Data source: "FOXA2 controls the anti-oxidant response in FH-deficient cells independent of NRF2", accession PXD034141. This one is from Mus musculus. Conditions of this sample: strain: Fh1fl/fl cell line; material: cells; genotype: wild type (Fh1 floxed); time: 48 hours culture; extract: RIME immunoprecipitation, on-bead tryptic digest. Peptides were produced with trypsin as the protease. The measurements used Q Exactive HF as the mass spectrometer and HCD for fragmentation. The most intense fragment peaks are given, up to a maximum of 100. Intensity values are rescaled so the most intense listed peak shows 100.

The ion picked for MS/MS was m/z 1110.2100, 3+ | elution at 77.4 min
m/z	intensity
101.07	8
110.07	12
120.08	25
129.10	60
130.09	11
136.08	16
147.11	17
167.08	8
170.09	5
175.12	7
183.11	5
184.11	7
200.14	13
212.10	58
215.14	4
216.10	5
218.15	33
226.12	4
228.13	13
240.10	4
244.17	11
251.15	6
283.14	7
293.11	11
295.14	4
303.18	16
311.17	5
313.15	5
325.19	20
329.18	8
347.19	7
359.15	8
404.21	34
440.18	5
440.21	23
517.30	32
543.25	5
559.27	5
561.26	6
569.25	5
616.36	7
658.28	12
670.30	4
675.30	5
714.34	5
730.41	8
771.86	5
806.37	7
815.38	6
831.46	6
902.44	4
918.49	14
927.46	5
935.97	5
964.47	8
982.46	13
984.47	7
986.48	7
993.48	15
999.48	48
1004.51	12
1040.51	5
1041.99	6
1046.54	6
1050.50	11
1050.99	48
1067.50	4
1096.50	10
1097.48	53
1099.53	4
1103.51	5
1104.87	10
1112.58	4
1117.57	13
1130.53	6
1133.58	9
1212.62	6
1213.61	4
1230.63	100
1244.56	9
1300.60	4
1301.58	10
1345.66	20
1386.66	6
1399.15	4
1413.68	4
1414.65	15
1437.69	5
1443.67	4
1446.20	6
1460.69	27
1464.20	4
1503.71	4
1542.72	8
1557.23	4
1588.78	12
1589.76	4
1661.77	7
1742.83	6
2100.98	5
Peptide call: unknown